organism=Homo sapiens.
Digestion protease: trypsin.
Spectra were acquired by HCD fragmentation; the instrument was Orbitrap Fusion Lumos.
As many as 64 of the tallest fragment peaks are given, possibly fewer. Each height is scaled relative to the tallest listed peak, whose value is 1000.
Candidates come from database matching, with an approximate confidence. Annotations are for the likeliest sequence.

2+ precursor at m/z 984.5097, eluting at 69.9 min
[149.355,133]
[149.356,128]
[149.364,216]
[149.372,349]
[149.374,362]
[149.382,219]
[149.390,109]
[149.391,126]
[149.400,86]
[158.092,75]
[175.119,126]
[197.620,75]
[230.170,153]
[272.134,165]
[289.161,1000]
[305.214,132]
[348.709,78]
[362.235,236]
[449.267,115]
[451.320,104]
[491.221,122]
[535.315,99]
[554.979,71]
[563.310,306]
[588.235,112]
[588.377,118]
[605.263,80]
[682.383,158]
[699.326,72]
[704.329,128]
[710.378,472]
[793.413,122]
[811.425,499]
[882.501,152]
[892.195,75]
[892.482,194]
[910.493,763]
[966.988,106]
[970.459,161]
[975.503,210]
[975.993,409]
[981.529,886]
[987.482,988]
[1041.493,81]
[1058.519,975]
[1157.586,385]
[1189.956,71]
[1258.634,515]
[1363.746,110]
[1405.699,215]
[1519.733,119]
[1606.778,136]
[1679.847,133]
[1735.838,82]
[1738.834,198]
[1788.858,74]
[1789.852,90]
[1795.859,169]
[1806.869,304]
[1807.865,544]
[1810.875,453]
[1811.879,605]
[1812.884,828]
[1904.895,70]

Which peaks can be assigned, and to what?
y1-NH3: 158.092
y1: 175.119
y2-NH3: 272.134
y2: 289.161
tag ion: 305.214
b1: 362.235
b2: 449.267
y4: 491.221
a3: 535.315
b3: 563.310
y5-NH3: 588.235
y5: 605.263
a4: 682.383
y6: 704.329
b4: 710.378
b5-H2O: 793.413
b5: 811.425
a6: 882.501
b6-H2O: 892.482
b6: 910.493
y9-NH3: 970.459
p-H2O^2: 975.503
p-NH3^2: 975.993
b7: 981.529
y9: 987.482
y10-NH3: 1041.493
y10: 1058.519
y11: 1157.586
y12: 1258.634
b11: 1363.746
y13: 1405.699
y14: 1519.733
y15: 1606.778
b14: 1679.847

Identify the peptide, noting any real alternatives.
(+304.21)-GSNFTVAPSVVNSDNR
Reliability: 0.99

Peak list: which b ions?
b1, b2, b3, b4, b5, b6, b7, b11 and b14.